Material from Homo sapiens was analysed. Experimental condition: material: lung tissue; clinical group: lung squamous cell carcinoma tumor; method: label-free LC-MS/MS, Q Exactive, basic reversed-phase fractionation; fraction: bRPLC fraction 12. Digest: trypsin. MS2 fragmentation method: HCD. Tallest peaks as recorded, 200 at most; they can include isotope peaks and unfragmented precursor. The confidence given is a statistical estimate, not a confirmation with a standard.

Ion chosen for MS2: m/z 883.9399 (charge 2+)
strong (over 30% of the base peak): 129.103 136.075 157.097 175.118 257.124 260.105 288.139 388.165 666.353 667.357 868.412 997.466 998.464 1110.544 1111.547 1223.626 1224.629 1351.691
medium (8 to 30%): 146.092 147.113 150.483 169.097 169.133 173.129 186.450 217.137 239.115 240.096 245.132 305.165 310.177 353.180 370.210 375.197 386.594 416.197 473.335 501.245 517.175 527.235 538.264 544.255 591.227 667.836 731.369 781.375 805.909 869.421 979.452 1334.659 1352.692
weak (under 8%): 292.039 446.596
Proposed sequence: (carb)-LMQQLLESDKYAER
ID confidence: very high, 99%
Mods: carbamylation on the N-terminus
Elemental formula: C75H123N21O26S
Theoretical neutral mass: 1765.8669 Da
Explained intensity: 84%
Bond coverage: 12 of 13
Species: Homo sapiens
Order not fixed by the main ion series: A12-E13
Fragment ions: 129.103 [a1], 136.075 [Y immonium], 157.097 [b1], 175.118 [y1], 257.124 [internal-QQ], 260.105 [internal-MQ], 288.139 [b2], 370.210 [internal-QQL], 375.197 [y3], 388.165 [internal-MQQ], 416.197 [b3], 527.235 [b4-NH3], 538.264 [y4], 544.255 [b4], 666.353 [y5], 667.357 [y5 iso1], 667.836 [y11-NH3^2], 731.369 [y12-H2O^2], 781.375 [y6], 805.909 [y13^2], 868.412 [y7], 869.421 [y7 iso1], 979.452 [y8-H2O], 997.466 [y8], 998.464 [y8 iso1], 1110.544 [y9], 1111.547 [y9 iso1], 1223.626 [y10], 1224.629 [y10 iso1], 1334.659 [y11-NH3], 1351.691 [y11], 1352.692 [y11 iso1]